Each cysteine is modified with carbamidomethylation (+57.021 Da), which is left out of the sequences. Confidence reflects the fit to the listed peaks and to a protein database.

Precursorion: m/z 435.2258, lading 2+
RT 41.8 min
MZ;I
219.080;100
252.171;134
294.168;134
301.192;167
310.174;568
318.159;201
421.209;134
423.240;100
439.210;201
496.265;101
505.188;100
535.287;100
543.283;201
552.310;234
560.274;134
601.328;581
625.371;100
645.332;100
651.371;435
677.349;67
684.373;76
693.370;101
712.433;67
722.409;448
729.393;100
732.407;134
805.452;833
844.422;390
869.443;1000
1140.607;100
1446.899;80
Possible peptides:
* M(ox)AVIEYK 0.99
PTMs: oxidation on M1 | Formula: C39H64N8O12S | Monoisotopic mass: 868.4364 Da | Share of listed intensity explained: 45% | Bond coverage: 5 of 6 | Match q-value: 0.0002 | Species: Xenopus laevis | Measured neutral mass: 868.437 Da | Stretches of unproven order: Y6-K7
Interpreted peaks:
y2	310.174
y3	439.210
y4	552.310
y5	651.371
y6	722.409
b2	219.080
b5	560.274
y3-H2O	421.209
precursor	869.443

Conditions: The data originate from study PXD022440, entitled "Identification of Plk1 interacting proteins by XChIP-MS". Sample source (organism): Xenopus laevis. The sample: material: chromatin immunoprecipitate from sperm nuclei replicated in egg extract; extract: formaldehyde cross-linked chromatin immunoprecipitation, in-gel tryptic digest. The proteins had been digested by trypsin. The instrument was TripleTOF 4600.